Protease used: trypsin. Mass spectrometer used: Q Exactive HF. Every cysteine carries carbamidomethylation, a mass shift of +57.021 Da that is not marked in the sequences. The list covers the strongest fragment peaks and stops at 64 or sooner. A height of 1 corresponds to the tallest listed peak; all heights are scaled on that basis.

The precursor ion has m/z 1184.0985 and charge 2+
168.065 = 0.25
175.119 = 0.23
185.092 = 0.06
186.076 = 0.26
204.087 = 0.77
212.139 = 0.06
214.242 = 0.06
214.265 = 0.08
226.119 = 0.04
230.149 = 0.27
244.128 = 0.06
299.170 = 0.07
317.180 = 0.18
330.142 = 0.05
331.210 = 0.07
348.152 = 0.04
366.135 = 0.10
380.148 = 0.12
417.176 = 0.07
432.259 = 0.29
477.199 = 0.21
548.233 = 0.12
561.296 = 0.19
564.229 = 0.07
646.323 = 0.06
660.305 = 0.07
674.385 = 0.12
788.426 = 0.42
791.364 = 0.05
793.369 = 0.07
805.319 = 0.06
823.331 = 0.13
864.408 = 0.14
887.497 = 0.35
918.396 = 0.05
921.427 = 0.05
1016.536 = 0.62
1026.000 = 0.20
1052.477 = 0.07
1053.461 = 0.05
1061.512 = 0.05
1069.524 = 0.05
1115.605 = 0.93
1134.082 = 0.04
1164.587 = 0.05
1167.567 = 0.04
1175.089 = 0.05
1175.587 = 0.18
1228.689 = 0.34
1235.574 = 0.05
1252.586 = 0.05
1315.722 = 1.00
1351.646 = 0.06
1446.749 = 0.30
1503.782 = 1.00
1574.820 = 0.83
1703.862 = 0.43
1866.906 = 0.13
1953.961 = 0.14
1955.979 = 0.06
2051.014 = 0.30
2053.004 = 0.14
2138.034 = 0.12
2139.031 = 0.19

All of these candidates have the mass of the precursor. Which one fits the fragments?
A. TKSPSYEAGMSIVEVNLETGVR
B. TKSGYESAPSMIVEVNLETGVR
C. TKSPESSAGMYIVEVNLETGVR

Answer: A
Matches (b and y ions) = 29 for A, 20 for B and 19 for C.

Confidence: 99%
Marked peaks: 175.119: y1; 185.092: internal SP; 212.139: b2-H2O; 230.149: b2; 299.170: b3-H2O; 317.180: b3; 331.210: y3; 432.259: y4; 477.199: internal PSYE; 548.233: internal PSYEA; 561.296: y5; 646.323: b6-H2O; 674.385: y6; 788.426: y7; 793.369: b7; 864.408: b8; 887.497: y8; 921.427: b9; 1016.536: y9; 1026.000: y19 2+; 1052.477: b10; 1069.524: y20 2+; 1115.605: y10; 1175.089: parent-H2O 2+; 1175.587: parent-NH3 2+; 1228.689: y11; 1235.574: b12-NH3; 1252.586: b12; 1315.722: y12; 1351.646: b13; 1446.749: y13; 1503.782: y14; 1574.820: y15; 1703.862: y16; 1866.906: y17; 1953.961: y18; 2051.014: y19; 2138.034: y20; 2139.031: y20 13C